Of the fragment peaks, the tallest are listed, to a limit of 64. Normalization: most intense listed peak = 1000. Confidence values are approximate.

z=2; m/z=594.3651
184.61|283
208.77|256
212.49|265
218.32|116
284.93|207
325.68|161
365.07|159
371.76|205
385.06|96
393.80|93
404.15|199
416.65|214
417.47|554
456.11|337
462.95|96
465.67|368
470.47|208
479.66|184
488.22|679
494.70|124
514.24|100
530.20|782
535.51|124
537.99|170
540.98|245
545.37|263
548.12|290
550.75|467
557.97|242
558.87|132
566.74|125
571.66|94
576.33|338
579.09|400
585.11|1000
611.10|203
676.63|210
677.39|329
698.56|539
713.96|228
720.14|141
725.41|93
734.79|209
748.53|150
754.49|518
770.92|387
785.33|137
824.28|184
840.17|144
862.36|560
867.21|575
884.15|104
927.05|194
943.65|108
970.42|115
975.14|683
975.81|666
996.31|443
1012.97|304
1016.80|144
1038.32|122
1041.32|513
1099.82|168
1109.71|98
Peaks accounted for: y3 = 417.47; y4 = 530.20; y5 = 677.39; y6 = 748.53; y7 = 862.36; y8++ = 488.22; p-H2O++ = 585.11
Peptide candidates: {"VLLNAFLIER": "99%"}
PTMs: none | Chemical formula: C56H94N14O14 | Calculated monoisotopic mass: 1186.7074 Da | Precursor error: +6.9 ppm | Protein match: LacI family transcriptional regulator (C8U37_1203, A0A2T5ID55) | Location: 316-325 | Organism: Trichococcus patagoniensis | Precursor neutral mass: 1186.716 Da

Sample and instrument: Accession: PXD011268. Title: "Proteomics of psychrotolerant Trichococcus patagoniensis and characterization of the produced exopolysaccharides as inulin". The sample was obtained from Trichococcus patagoniensis. Cleaved with trypsin. The fragmentation method was CID, and the measurements were made on LTQ Orbitrap. Expect fragment mass errors of up to 0.5 m/z.